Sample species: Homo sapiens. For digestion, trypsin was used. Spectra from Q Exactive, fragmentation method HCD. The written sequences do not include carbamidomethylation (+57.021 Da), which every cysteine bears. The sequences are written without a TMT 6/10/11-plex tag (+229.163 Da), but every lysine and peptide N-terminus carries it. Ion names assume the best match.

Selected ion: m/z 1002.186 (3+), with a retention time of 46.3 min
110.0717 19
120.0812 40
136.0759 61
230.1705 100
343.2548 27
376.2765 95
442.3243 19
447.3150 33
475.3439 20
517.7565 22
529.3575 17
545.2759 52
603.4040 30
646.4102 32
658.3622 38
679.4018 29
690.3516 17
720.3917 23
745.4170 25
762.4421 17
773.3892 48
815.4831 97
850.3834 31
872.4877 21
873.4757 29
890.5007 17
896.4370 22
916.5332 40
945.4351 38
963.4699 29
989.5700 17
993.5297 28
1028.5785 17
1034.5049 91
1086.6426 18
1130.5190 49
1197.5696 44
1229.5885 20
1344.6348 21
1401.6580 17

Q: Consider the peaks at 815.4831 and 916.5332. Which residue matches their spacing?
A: The match is threonine (T): gap 101.0501, residue mass 101.0477.

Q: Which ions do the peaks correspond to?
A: 120.0812 = immonium F, 136.0759 = immonium Y, 230.1705 = cleaved tag, 376.2765 = y1, 475.3439 = y2, 603.4040 = y3, 690.3516 = b4, 815.4831 = y5, 850.3834 = b5, 916.5332 = y6, 963.4699 = b6, 1034.5049 = b7, 1086.6426 = y8, 1197.5696 = b8, 1344.6348 = b9, 1401.6580 = b10

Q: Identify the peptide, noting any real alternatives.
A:
* TTEECLAYFGVSETTGLTPDQVK, probability 99%

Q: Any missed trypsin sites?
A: No site was missed.

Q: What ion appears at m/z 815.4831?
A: That's y5 at m/z 815.4831, in other words the last 5 residues (PDQVK), charge 1+.

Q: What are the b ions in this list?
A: b4, b5, b6, b7, b8, b9 and b10.

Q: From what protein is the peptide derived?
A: Sarcoplasmic/endoplasmic reticulum calcium ATPase 1 (ATP2A1, O14983), residues 8 to 30.